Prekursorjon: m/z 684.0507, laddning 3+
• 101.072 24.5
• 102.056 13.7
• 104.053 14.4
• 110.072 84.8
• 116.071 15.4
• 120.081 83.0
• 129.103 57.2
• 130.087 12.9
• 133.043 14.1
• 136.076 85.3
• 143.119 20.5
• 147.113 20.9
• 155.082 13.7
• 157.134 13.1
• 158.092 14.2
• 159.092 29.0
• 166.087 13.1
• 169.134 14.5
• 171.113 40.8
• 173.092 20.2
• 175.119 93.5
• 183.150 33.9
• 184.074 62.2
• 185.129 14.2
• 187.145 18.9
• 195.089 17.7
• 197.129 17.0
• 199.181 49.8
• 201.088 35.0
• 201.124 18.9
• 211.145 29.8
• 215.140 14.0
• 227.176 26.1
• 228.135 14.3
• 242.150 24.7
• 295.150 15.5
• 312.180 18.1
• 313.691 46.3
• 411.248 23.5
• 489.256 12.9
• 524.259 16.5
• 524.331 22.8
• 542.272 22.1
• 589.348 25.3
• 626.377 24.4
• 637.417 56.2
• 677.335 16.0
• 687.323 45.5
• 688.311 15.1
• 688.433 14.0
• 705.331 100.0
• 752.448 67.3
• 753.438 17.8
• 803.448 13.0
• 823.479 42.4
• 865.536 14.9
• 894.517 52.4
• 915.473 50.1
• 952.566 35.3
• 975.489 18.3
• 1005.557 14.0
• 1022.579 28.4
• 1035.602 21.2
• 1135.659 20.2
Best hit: HGLFSYPILQAADILVHR, 0.90
Mods: none
Theoretical neutral mass: 2049.1160 Da
Source protein: Tryptophan--tRNA ligase, mitochondrial (NCU16657, U9W8A6)
Precursor neutral mass: 2049.130 Da
Labelled peaks: imm Q 101.072, imm H 110.072, imm F 120.081, imm Y 136.076, int. GL-CO 143.119, y1-NH3 158.092, int. GL 171.113, y1 175.119, int. PI-CO 183.150, b2 195.089, int. IL-CO 199.181, int. PI 211.145, int. IL 227.176, int. LQ 242.150, y2-NH3 295.150, y2 312.180, y3 411.248, b5-H2O 524.259, y4 524.331, b5 542.272, y5 637.417, b6-H2O 687.323, b6 705.331, y6 752.448, y7 823.479, y8 894.517, b8 915.473, y9-NH3 1005.557, y9 1022.579, y10 1135.659

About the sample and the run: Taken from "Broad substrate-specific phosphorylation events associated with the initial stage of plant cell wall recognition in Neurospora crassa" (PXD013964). The sample was sourced from Neurospora crassa. Sample conditions: strain: FGSC 2489; genotype: wild type; medium: Vogel's salts, pre-grown on 2% sucrose; treatment: D-galacturonic acid + L-rhamnose; dose: 1 mM each; time: 2 minute. Peptides were generated by digestion with trypsin. Instrument = Q Exactive.